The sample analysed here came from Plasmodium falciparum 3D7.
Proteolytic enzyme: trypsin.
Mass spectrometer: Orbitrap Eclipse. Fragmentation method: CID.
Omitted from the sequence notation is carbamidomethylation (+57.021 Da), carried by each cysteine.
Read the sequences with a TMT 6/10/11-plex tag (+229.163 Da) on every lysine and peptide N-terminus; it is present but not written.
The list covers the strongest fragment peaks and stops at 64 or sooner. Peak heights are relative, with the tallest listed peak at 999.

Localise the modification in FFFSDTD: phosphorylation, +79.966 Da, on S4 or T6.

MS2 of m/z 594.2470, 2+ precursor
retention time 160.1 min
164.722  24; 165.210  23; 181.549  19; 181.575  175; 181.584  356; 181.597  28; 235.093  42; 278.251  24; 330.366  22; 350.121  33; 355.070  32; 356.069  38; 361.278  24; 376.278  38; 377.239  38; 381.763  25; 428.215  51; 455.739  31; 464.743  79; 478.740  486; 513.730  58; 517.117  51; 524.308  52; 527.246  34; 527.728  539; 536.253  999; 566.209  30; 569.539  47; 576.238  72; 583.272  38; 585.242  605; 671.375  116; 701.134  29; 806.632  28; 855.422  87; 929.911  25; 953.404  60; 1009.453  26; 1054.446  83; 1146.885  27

The fragment evidence, y(2) at 235.093, y(3) at 350.121 and b(5) at 953.404, agrees with S4 but not with T6. The site is S4, and the peptide is written FFFS(ph)DTD.

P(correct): 99%
Fragment ions:
ion	m/z
y(2)	235.093
y(3)	350.121
y(4)	517.117
b(1)	377.239
b(2)	524.308
b(3)	671.375
b(5)	953.404
b(6)	1054.446
y(5)-H3PO4	566.209
b(5)-H3PO4	855.422
p-H2O 2+	585.242